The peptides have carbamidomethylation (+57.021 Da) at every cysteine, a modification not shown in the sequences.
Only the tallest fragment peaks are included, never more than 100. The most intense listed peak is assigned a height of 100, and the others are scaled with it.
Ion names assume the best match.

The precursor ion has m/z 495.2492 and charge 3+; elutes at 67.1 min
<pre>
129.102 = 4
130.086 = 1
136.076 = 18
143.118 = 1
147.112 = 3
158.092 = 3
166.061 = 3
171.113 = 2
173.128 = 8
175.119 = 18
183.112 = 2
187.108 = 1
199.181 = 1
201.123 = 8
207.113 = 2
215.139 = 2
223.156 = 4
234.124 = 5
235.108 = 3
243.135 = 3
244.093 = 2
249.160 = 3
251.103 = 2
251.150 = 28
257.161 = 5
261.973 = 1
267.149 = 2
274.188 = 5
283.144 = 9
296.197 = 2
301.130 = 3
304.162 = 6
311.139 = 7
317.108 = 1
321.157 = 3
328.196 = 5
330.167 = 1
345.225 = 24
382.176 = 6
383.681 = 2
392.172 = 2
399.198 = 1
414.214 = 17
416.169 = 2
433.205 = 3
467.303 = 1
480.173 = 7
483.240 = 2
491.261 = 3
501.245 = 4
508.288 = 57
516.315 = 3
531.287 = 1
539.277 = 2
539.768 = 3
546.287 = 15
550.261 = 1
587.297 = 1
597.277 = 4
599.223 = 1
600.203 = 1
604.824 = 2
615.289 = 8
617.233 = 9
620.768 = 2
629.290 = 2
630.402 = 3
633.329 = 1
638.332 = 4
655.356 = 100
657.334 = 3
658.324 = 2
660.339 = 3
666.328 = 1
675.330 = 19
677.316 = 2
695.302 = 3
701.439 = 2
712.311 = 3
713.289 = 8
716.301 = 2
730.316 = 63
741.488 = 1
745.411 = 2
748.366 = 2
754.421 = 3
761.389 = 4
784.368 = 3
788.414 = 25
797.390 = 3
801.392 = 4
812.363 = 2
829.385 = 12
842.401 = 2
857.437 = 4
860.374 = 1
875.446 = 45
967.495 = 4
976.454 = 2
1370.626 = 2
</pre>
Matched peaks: y5 655.36 | b6 730.32 | y4 508.29 | b2 251.15 | y3 345.23 | imm(Y) 136.08 | y1 175.12 | b3 414.21 | b7 829.39 | int FY-CO 283.14 | b6-NH3 713.29 | b5 615.29 | int YSND 480.17 | int FY 311.14 | int FYA 382.18 | y2-NH3 257.16 | y3-NH3 328.20 | y2 274.19 | a7 801.39 | a2 223.16 | y5-NH3 638.33 | b4 501.25 | b5-H2O 597.28 | y6 754.42 | int YA 235.11 | y1-NH3 158.09 | int HY 301.13 | y4-NH3 491.26 | b6-H2O 712.31 | int AV 171.11 | b8 976.45 | b7-NH3 812.36 | y11-NH3 2+ 677.32 | b4-H2O 483.24 | int YA-CO 207.11 | int YS 251.10 | a5 587.30 | int SND 317.11 | int AV-CO 143.12
Proposed peptide: LHYSNDVFYAVR (very high, 99%)
Formula: C69H98N18O19 | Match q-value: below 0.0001

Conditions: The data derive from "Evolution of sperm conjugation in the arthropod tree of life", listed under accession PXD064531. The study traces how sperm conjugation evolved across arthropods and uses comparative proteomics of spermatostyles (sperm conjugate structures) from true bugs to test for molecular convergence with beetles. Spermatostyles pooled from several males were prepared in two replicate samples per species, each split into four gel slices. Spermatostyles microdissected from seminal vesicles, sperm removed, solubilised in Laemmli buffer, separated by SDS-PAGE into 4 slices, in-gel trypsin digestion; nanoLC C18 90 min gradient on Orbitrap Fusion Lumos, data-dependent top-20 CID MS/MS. Sample conditions: organism: Cuerna striata; material: spermatostyles (pooled from several males); extract: SDS-PAGE gel slice, in-gel tryptic digest; fraction: gel slice 3. Cleaved with trypsin. Spectra were acquired on Orbitrap Fusion Lumos.